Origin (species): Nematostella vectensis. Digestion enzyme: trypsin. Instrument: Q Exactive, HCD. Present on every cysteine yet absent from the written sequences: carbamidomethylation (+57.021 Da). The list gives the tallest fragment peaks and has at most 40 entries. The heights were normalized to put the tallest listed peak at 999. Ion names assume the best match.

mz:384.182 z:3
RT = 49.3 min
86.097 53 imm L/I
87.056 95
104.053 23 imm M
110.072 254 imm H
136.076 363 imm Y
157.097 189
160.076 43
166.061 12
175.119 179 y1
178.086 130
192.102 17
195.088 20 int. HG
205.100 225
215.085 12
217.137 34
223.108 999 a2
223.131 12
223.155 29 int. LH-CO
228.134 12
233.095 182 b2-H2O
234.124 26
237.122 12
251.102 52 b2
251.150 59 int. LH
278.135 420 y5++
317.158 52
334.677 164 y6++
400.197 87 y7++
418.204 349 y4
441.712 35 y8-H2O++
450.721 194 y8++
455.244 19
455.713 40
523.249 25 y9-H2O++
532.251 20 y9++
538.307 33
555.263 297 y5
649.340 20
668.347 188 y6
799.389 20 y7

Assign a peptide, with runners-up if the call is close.
SYTMLHGADR
Reliability: firm
Other candidates: n/a

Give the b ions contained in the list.
b2.

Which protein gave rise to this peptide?
UMOD/GP2/OIT3-like D8C domain-containing protein (NEMVEDRAFT_v1g239785, A7RPI3), residues 49 to 58; the same sequence is also encoded elsewhere (other genes: 2).

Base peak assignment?
You are looking at a2 at m/z 223.108, which corresponds to the first 2 residues (SY), charge 1+, minus CO.

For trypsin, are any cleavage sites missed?
Zero missed sites.